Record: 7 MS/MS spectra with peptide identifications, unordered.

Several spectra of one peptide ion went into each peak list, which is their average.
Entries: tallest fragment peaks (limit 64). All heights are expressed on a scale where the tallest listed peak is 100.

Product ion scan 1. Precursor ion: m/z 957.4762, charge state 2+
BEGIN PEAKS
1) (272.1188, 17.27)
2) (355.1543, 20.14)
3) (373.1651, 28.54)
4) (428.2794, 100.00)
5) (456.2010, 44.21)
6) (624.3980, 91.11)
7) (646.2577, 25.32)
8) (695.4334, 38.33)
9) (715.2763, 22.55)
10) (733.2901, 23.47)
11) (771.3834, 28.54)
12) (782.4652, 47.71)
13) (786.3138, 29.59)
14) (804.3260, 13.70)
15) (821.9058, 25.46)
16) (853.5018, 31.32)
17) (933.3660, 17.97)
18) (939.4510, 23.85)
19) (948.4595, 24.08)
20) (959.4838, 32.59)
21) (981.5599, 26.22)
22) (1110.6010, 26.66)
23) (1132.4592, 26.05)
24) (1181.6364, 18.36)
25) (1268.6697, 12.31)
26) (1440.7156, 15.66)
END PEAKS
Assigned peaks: 428.2794 -> y4, 624.3980 -> y6 +PV, 695.4334 -> y7 +A, 782.4652 -> y8 +S, 853.5018 -> y9 +A, 981.5599 -> y10 +Q, 1110.6010 -> y11 +E, 1181.6364 -> y12 +A, 1268.6697 -> y13 +S, 1440.7156 -> y15 +N[+0.9840]G, 771.3834 -> y16^2+ +T, 821.9058 -> y17^2+ +T, 272.1188 -> b3 +[+42.0106]-GTA, 373.1651 -> b4 +T, 646.2577 -> b7 +TN[+0.9840]G, 733.2901 -> b8 +S, 804.3260 -> b9 +A, 933.3660 -> b10 +E, 1132.4592 -> b12 +QA, 355.1543 -> b4-H2O, 456.2010 -> b5-H2O, 715.2763 -> b8-H2O, 786.3138 -> b9-H2O, 948.4595 -> p-H2O^2+
Leading candidate: [+42.0106]-GTATTN[+0.9840]GSAEQASAPVPALK (almost certain)

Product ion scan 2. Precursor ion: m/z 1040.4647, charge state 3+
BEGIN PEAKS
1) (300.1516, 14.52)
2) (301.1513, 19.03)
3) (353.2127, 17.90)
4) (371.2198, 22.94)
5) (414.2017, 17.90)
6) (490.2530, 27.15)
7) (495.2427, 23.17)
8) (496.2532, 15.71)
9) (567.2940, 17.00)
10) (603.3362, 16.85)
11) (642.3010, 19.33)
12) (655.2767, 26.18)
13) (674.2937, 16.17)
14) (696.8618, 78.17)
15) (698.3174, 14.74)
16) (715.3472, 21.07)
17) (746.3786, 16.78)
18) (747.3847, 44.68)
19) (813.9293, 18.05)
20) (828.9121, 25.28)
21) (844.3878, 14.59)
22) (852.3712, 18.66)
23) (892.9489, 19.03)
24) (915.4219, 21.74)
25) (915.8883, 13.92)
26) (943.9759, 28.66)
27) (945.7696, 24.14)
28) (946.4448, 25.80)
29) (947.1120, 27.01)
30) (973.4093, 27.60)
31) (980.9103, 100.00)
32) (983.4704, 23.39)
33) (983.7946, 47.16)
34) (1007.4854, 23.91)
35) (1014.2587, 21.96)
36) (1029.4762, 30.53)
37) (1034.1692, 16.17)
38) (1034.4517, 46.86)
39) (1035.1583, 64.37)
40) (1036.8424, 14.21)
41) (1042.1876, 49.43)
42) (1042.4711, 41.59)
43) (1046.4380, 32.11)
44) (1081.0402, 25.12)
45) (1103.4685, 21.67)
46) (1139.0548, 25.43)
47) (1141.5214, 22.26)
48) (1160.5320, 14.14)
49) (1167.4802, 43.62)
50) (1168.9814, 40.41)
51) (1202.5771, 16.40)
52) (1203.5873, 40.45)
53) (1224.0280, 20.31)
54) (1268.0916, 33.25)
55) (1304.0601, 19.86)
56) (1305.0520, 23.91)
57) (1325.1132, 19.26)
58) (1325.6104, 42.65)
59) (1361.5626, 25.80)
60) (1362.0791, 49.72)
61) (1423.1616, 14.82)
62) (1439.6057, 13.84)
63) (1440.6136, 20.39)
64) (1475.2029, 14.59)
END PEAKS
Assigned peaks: 495.2427 -> y5, 642.3010 -> y6 +F, 852.3712 -> y14^2+, 980.9103 -> y16^2+ +PC[+57.0215], 1046.4380 -> y17^2+ +M, 1167.4802 -> y19^2+ +EL, 1224.0280 -> y20^2+ +I, 1304.0601 -> y21^2+ +C[+57.0215], 300.1516 -> b3 +ELG, 915.4219 -> b8, 1029.4762 -> y9-H2O, 496.2532 -> b5-NH3, 655.2767 -> b6-H2O, 1141.5214 -> b10-H2O, 1034.4517 -> p-H2O^3+
Leading candidate: ELGVNC[+57.0215]IELMPC[+57.0215]HEFNELEYFSSSSK (highly likely)

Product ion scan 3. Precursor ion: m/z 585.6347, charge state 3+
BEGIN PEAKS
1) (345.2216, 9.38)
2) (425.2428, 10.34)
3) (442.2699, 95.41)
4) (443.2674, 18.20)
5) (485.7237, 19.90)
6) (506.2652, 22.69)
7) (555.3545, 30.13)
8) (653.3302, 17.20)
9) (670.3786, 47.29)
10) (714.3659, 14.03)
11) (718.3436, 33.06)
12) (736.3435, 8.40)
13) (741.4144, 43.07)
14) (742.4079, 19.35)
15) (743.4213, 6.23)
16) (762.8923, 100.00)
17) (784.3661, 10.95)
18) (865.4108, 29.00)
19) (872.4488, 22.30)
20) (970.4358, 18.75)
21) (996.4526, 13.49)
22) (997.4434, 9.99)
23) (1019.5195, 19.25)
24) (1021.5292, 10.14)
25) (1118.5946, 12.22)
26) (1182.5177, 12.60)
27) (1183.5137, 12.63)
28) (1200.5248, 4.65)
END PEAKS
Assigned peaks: 345.2216 -> y3 +GLR, 442.2699 -> y4 +P, 555.3545 -> y5 +L, 670.3786 -> y6 +D, 741.4144 -> y7 +A, 872.4488 -> y8 +M, 1019.5195 -> y9 +F, 1118.5946 -> y10 +V, 714.3659 -> y13^2+ +TAH, 762.8923 -> y14^2+ +P, 736.3435 -> b7, 1200.5248 -> b11, 425.2428 -> y4-NH3, 718.3436 -> b7-H2O, 865.4108 -> b8-H2O, 996.4526 -> b9-H2O, 1182.5177 -> b11-H2O, 506.2652 -> internal PTAHV, 653.3302 -> internal PTAHVF, 443.2674 -> y4 isotope, 742.4079 -> y7 isotope, 743.4213 -> y7 2nd isotope, 997.4434 -> b9-H2O isotope, 1183.5137 -> b11-H2O isotope
Leading candidate: ETPTAHVFMADLPGLR (almost certain)

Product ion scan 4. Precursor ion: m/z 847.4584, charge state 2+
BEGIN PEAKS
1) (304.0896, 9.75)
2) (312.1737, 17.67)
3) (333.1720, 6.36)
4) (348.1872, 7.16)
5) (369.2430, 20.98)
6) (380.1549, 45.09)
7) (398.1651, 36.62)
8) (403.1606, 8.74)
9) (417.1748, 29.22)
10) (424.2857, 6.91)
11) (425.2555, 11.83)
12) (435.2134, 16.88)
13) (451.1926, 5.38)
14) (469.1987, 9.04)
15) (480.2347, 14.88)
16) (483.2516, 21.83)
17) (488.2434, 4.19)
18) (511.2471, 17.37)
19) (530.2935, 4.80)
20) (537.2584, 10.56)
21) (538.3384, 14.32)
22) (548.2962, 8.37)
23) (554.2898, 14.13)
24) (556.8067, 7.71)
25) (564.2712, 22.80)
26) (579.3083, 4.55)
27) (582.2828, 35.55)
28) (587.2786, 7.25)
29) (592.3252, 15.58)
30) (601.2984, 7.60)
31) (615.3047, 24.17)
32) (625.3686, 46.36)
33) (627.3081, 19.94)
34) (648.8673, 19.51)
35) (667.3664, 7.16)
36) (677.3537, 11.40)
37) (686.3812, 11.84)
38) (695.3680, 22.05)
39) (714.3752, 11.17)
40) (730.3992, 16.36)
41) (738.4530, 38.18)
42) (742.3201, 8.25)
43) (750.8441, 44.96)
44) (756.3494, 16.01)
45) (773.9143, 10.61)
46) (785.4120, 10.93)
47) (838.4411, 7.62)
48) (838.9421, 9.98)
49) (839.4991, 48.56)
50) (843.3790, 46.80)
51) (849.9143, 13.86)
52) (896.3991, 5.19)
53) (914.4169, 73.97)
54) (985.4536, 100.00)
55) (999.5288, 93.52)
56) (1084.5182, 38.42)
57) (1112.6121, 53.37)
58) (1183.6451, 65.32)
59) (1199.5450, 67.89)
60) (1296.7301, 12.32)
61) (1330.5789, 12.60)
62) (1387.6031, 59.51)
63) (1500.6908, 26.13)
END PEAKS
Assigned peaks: 312.1737 -> y2 +HR, 425.2555 -> y3 +L, 538.3384 -> y4 +L, 625.3686 -> y5 +S, 738.4530 -> y6 +L, 839.4991 -> y7 +T, 999.5288 -> y8 +C[+57.0215], 1112.6121 -> y9 +L, 556.8067 -> y9^2+, 1183.6451 -> y10 +A, 592.3252 -> y10^2+, 1296.7301 -> y11 +I, 648.8673 -> y11^2+, 730.3992 -> y12^2+ +Y, 773.9143 -> y13^2+ +S, 398.1651 -> b3 +FSY, 511.2471 -> b4 +I, 582.2828 -> b5 +A, 695.3680 -> b6 +L, 548.2962 -> y9-NH3^2+, 380.1549 -> b3-H2O, 564.2712 -> b5-H2O, 677.3537 -> b6-H2O, 483.2516 -> a4, 554.2898 -> a5, 667.3664 -> a6, 838.4411 -> p-H2O^2+, 838.9421 -> p-NH3^2+, 348.1872 -> internal YIA, 435.2134 -> internal SYIA, 488.2434 -> internal LC[+57.0215]TL
Leading candidate: FSYIALC[+57.0215]TLSLLHR (almost certain)

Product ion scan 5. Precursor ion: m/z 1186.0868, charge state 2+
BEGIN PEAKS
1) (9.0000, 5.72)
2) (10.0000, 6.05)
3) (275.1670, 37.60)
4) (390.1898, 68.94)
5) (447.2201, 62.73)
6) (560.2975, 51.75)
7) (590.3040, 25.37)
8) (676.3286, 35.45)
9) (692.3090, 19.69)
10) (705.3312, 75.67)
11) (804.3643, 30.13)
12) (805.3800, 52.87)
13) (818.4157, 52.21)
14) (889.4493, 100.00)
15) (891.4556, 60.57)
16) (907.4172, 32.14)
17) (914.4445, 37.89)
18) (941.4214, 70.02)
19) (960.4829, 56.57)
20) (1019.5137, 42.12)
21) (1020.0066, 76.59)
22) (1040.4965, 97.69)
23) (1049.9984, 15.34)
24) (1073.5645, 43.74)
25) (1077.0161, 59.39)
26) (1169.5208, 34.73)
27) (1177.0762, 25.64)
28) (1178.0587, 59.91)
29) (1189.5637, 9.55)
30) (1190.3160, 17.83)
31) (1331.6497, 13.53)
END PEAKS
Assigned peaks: 275.1670 -> y3 +AGK, 390.1898 -> y4 +D, 590.3040 -> y6 +TV, 705.3312 -> y7 +D, 818.4157 -> y8 +L, 889.4493 -> y9 +A, 960.4829 -> y10 +A, 1073.5645 -> y11 +L, 1331.6497 -> y13 +EE, 1019.5137 -> y19^2+, 1077.0161 -> y20^2+ +D, 447.2201 -> b4, 560.2975 -> b5 +I, 804.3643 -> b7 +DE, 941.4214 -> b8 +H, 1040.4965 -> b9 +V, 1169.5208 -> b10 +E, 1177.0762 -> p-H2O^2+, 1020.0066 -> y19^2+ isotope
Leading candidate: FADLIDEHVEELAALDTVDAGK (almost certain)

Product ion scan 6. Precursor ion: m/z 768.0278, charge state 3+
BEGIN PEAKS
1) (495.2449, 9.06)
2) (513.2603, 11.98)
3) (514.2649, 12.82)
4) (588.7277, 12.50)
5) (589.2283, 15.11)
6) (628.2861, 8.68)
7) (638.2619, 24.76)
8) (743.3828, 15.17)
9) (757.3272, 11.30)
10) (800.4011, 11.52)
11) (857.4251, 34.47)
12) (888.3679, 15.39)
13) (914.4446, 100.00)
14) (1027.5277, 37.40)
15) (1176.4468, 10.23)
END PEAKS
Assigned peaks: 743.3828 -> y7, 800.4011 -> y8 +G, 857.4251 -> y9 +G, 914.4446 -> y10 +G, 1027.5277 -> y11 +L, 514.2649 -> y11^2+, 513.2603 -> b5, 628.2861 -> b6 +D, 757.3272 -> b7 +E, 888.3679 -> b8 +M, 1176.4468 -> b10 +C[+57.0215]Q, 495.2449 -> b5-H2O
Leading candidate: EQAALDEMC[+57.0215]QVLGGGPAADEIK (highly likely)

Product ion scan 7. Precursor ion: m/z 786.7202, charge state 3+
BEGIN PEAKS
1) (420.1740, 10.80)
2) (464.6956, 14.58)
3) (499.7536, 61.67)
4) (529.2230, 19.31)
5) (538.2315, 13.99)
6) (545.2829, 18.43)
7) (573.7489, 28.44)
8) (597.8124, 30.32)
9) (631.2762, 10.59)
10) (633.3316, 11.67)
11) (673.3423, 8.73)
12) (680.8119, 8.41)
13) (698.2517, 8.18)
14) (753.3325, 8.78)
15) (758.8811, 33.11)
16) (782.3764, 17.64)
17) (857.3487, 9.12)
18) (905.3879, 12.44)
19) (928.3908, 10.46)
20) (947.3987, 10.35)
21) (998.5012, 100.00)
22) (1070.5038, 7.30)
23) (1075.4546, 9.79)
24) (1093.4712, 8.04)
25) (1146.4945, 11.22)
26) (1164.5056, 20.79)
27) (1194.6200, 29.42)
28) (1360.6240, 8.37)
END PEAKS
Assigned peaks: 545.2829 -> y5, 673.3423 -> y6 +Q, 998.5012 -> y9 +PEV, 499.7536 -> y9^2+, 1194.6200 -> y11 +PV, 597.8124 -> y11^2+, 633.3316 -> y12^2+ +A, 1070.5038 -> y21^2+, 905.3879 -> b9, 1093.4712 -> b11 +TS, 1164.5056 -> b12 +A, 1360.6240 -> b14 +PV, 1075.4546 -> b11-H2O, 1146.4945 -> b12-H2O
Leading candidate: FAPTDSSAQTSAPVPEVQPSDVK (highly likely)

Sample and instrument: Organism(s): Zea mays. Fragmentation | CID.